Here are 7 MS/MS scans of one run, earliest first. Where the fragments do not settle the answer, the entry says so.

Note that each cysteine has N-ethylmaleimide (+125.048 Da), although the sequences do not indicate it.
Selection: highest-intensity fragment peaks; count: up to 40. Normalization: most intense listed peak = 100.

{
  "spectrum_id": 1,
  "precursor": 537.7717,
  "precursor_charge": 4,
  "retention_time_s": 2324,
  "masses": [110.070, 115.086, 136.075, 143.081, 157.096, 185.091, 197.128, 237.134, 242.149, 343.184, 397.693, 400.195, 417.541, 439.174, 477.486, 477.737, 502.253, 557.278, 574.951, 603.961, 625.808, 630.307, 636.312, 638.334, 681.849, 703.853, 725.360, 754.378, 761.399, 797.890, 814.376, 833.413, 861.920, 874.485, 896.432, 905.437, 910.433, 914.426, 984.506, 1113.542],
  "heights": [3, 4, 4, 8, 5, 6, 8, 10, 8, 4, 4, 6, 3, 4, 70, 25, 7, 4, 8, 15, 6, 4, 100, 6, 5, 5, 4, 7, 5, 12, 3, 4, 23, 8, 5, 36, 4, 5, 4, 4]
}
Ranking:
  AAVPSGASTGVHEAVELRD(-18.01)GDK (prob. 0.40)
  AAVPSGASTGVHEAVELRDGD(-18.01)K (prob. 0.40)
  AAVPSGASTGVHEAVE(-18.01)LRDGDK (prob. 0.05)
Assigned peaks for the first candidate: 636.312 (y19+++) | 477.486 (y19++++) | 905.437 (y18++) | 477.737 (y19++++ isotope) | 861.920 (y17++) | 603.961 (y18+++) | 797.890 (y15++) | 237.134 (int VH) | 197.128 (int VP) | 242.149 (b3) | 574.951 (y17+++) | 143.081 (b2) | 754.378 (y14++) | 502.253 (y20++++) | 625.808 (y11++) | 185.091 (int PS) | 703.853 (y13++) | 157.096 (int GV) | 343.184 (y6++) | 115.086 (a2) | 984.506 (y9) | 833.413 (y16++) | 557.278 (y10++) | 1113.542 (y10) | 110.070 (imm(H)) | 417.541 (y11+++)

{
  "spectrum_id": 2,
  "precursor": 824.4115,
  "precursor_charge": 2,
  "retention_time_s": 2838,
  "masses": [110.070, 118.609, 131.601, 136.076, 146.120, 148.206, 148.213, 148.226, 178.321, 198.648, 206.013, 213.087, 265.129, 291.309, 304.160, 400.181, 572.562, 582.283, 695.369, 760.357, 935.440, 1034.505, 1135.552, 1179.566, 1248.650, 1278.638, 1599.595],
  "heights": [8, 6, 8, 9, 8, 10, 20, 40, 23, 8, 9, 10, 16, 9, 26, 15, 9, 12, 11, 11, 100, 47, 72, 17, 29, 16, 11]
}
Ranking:
  AAEGAITVGASTISDER (prob. 0.90)
Specificity: one end was not made by the enzyme
Assigned peaks: 935.440 (y9) | 1135.552 (y11) | 1034.505 (y10) | 1248.650 (y12) | 304.160 (y2) | 400.181 (b5) | 695.369 (b8-H2O)

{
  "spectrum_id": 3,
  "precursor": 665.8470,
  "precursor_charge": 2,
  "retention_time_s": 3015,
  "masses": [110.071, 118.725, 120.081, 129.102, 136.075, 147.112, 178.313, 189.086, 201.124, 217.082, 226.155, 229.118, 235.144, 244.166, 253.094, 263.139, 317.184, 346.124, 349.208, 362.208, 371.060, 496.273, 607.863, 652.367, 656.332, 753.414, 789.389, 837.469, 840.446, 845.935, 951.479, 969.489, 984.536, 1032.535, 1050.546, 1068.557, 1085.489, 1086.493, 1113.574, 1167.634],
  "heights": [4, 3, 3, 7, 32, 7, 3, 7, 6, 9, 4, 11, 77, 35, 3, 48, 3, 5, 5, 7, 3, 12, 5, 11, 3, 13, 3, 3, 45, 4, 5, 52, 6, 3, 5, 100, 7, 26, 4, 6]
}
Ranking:
  YVVESTGVFTTK (prob. 0.99)
Specificity: one end was not made by the enzyme
Assigned peaks: 1068.557 (y10) | 235.144 (a2) | 969.489 (y9) | 263.139 (b2) | 840.446 (y8) | 136.075 (imm(Y)) | 753.414 (y7) | 496.273 (y4) | 652.367 (y6) | 229.118 (int VE) | 217.082 (int ES) | 129.102 (y1-H2O) | 189.086 (int ST) | 362.208 (b3) | 147.112 (y1) | 201.124 (int VE-CO) | 1167.634 (y11) | 349.208 (y3) | 1050.546 (y10-H2O) | 951.479 (y9-H2O) | 120.081 (imm(F))

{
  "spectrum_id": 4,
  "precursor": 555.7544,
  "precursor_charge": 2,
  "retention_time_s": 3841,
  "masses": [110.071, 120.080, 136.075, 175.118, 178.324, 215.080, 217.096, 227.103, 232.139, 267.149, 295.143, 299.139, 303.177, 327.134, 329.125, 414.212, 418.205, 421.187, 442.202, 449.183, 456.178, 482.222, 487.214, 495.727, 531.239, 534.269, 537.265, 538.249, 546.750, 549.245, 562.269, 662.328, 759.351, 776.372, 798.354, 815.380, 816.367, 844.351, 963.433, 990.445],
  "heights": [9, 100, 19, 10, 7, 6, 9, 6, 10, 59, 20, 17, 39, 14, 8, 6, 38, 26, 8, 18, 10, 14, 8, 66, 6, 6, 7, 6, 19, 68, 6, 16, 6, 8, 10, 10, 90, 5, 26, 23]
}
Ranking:
  FFGN(-17.03)LMDAGR (prob. 0.70)
Assigned peaks: 120.080 (imm(F)) | 816.367 (y8) | 549.245 (y5) | 267.149 (a2) | 303.177 (y3) | 418.205 (y4) | 421.187 (a4) | 963.433 (y9) | 295.143 (b2) | 546.750 (p-H2O++) | 449.183 (b4) | 662.328 (y6) | 482.222 (y9++) | 232.139 (y2) | 175.118 (y1) | 798.354 (y8-H2O) | 562.269 (b5) | 759.351 (y7) | 534.269 (a5) | 531.239 (y5-H2O)

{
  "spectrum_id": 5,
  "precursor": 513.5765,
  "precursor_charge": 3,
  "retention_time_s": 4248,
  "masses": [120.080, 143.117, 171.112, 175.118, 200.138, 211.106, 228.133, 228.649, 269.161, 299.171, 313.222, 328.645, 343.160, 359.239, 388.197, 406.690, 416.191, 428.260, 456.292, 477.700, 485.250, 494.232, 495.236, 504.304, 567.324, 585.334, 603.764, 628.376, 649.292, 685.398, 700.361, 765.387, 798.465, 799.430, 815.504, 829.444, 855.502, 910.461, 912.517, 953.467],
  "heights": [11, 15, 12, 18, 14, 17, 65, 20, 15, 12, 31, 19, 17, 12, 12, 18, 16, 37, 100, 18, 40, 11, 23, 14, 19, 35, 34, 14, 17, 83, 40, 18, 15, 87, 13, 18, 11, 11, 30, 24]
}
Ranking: not identified

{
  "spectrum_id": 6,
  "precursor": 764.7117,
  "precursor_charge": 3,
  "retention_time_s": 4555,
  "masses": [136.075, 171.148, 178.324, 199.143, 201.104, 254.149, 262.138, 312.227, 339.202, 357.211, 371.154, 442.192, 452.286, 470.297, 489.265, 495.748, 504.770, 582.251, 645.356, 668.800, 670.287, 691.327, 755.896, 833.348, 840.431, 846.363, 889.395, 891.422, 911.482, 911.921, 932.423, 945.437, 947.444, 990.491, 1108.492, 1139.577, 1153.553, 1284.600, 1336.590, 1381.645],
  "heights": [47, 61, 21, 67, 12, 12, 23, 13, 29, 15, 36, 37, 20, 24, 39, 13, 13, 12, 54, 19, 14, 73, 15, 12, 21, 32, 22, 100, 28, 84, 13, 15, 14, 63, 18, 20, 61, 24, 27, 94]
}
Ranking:
  VVISAPSADAPM(+15.99)YVCGVNLDK at M+2 (prob. 0.90)
Assigned peaks: 199.143 (b2) | 171.148 (a2) | 645.356 (y6) | 136.075 (imm(Y)) | 489.265 (y4) | 442.192 (int PSADA) | 371.154 (int PSAD) | 911.482 (b10) | 470.297 (b5) | 262.138 (y2) | 452.286 (b5-H2O) | 357.211 (y3-H2O) | 312.227 (b3)

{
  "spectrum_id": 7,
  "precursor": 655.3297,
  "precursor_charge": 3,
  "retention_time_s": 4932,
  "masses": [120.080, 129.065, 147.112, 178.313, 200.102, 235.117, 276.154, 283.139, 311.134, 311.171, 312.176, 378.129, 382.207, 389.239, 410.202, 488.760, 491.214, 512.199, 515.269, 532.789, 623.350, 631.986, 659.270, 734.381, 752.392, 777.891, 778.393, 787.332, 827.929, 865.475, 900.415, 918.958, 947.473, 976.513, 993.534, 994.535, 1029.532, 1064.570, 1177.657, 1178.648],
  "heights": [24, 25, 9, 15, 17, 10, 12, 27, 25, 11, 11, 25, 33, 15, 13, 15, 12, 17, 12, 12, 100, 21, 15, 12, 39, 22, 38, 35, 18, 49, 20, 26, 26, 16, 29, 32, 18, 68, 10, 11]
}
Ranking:
  AGQ(-17.03)AVDDFIAQLEPHLEK (prob. 0.70)
Assigned peaks: 623.350 (y5) | 1064.570 (y9) | 865.475 (y7) | 752.392 (y6) | 778.393 (y13++ isotope) | 382.207 (a5) | 994.535 (y8 isotope) | 993.534 (y8) | 283.139 (a4) | 378.129 (int DDF) | 311.134 (b4) | 129.065 (b2) | 120.080 (imm(F)) | 777.891 (y13++) | 900.415 (b9) | 200.102 (int AQ) | 976.513 (y8-NH3) | 488.760 (y8-NH3++) | 389.239 (y3) | 410.202 (b5) | 276.154 (y2) | 734.381 (y6-H2O) | 491.214 (int DDFI) | 532.789 (y9++) | 312.176 (y5++) | 1177.657 (y10) | 235.117 (int PH) | 147.112 (y1)

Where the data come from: Species in the dataset: Yarrowia lipolytica and Rhodotorula toruloides. Conditions of this sample: strain: IFO0880; material: cells; method: label-free data-dependent acquisition, Orbitrap Fusion Lumos. Peptides were generated by digestion with trypsin. The spectra were recorded with HCD fragmentation.